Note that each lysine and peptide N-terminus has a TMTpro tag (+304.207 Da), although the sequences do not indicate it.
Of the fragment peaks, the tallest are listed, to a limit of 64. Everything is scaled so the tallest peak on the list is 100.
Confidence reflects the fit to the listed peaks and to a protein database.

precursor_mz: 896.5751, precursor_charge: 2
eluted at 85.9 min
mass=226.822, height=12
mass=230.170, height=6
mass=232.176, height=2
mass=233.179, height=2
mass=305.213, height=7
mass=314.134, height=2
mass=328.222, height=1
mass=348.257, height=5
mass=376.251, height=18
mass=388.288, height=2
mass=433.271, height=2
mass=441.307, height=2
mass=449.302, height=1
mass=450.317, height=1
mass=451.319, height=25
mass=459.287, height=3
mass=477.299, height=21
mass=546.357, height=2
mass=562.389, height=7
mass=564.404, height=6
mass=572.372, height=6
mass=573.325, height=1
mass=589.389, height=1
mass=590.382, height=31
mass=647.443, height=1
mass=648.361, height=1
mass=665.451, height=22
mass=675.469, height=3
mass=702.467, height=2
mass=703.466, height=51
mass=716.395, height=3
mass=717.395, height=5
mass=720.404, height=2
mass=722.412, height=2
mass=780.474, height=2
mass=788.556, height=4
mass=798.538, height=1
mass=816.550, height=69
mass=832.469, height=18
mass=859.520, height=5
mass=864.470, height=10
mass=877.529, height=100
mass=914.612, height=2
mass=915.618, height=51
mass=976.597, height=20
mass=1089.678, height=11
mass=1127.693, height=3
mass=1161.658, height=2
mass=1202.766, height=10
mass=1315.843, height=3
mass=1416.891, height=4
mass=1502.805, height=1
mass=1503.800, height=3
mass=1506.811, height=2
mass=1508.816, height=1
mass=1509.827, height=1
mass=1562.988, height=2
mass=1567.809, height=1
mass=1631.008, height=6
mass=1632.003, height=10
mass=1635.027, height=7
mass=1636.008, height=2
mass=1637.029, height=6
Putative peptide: ATILLVPDTLK
Reliability: very high, 99%
Lower-ranked matches: none close
Modifications: only the fixed ones
Theoretical neutral mass: 1791.1367 Da
Mass error: -0.6 ppm
Share of listed intensity explained: 81%
Cleavages seen: 10 of 10
Source protein: UDP-N-acetylmuramoyl-tripeptide--D-alanyl-D-alanine ligase (murF, Q6MIF5)
Location: 82-92
Species: Bdellovibrio bacteriovorus
Residues whose order the peaks leave open: none
Labelled peaks:
305.21,cleaved tag
314.13,internal-PDT
328.22,internal-TIL
348.26,a1
376.25,b1
441.31,internal-TILL
449.30,a2
451.32,y1
459.29,b2-H2O
477.30,b2
562.39,a3
564.40,y2
572.37,b3-H2O
590.38,b3
647.44,y3-H2O
665.45,y3
675.47,a4
703.47,b4
780.47,y4
788.56,a5
798.54,b5-H2O
816.55,b5
859.52,y5-H2O
877.53,y5
915.62,b6
976.60,y6
1089.68,y7
1127.69,b8
1202.77,y8
1315.84,y9
1416.89,y10

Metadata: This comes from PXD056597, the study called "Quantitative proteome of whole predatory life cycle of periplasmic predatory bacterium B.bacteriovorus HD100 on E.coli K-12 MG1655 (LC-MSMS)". Species of origin: Bdellovibrio bacteriovorus HD100. Conditions of this sample: strain: HD100 and K-12 MG1655; material: cell pellet; genotype: wild type; medium: Ca/HEPES buffer. Proteins were cut into peptides with trypsin. Note that the instrument was Orbitrap Fusion Lumos.